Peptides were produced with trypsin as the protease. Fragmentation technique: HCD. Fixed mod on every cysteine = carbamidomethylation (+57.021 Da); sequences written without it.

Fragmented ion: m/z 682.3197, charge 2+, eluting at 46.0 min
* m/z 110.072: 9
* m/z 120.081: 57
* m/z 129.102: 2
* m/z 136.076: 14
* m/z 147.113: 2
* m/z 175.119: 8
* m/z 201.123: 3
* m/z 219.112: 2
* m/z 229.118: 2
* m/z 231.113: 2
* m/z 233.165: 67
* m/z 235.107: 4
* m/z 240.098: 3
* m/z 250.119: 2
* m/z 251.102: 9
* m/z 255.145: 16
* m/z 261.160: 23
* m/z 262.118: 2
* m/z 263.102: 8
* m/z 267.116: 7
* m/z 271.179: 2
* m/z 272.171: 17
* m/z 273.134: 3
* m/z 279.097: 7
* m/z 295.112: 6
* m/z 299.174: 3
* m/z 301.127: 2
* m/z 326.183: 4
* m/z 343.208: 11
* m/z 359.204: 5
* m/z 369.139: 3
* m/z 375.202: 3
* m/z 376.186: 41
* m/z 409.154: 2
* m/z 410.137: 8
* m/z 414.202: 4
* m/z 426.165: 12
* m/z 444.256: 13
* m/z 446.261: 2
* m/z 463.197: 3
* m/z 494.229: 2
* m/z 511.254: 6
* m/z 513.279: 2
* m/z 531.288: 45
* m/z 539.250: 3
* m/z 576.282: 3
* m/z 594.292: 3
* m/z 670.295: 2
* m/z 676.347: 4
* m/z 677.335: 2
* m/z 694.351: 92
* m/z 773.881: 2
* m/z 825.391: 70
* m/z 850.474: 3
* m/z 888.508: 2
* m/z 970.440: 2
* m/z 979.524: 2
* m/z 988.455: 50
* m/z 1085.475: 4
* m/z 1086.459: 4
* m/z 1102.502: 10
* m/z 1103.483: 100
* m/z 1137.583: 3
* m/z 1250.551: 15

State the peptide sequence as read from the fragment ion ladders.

The 2+ precursor at m/z 682.3197 corresponds to a neutral mass of 1362.625 Da.

y ions read from the C-terminal end; the starting point is water plus a proton (19.018):
y1 175.119: +156.101 = R
y2 272.171: +97.052 = P
y3 343.208: +71.037 = A
y4 444.256: +101.048 = T
y5 531.288: +87.032 = S
y6 694.351: +163.063 = Y
y7 825.391: +131.040 = M
y8 988.455: +163.064 = Y
y9 1103.483: +115.028 = a mass that would fit D
y10 1250.551: +147.068 = F
From the last y ion up to MH+: 113.08 = L/I

b fragments, read from the N-terminus, starting with one proton (1.007):
b2 261.160: +260.153 = a gap (could be F + L/I, in either order)
b3 376.186: +115.026 = a mass that would fit D
b4 539.250: +163.064 = Y
b5 670.295: +131.045 = M

The steps fix LF<gap 115.026>YMYSTAPR, where a mass stands for residues that they leave open. Read L as L or I.

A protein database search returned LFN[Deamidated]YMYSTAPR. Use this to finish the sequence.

N[Deamidated] accounts for the 115.026 gap (calc. 115.027).
The peptide's calculated mass is 1362.628 Da.

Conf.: 99%
Fragment annotation: 175.119: y1 | 272.171: y2 | 343.208: y3 | 444.256: y4 | 531.288: y5 | 694.351: y6 | 825.391: y7 | 988.455: y8 | 1103.483: y9 | 1250.551: y10 | 261.160: b2 | 376.186: b3 | 539.250: b4 | 670.295: b5 | 255.145: y2-NH3 | 326.183: y3-NH3 | 513.279: y5-H2O | 676.347: y6-H2O | 970.440: y8-H2O | 1085.475: y9-H2O | 1086.459: y9-NH3 | 233.165: a2 | 511.254: a4 | 235.107: int FN[Deamidated]-CO | 251.102: int YS | 263.102: int FN[Deamidated] | 267.116: int YM-CO | 279.097: int N[Deamidated]Y | 295.112: int YM | 410.137: int N[Deamidated]YM | 426.165: int FN[Deamidated]Y | 120.081: immonium F | 136.076: immonium Y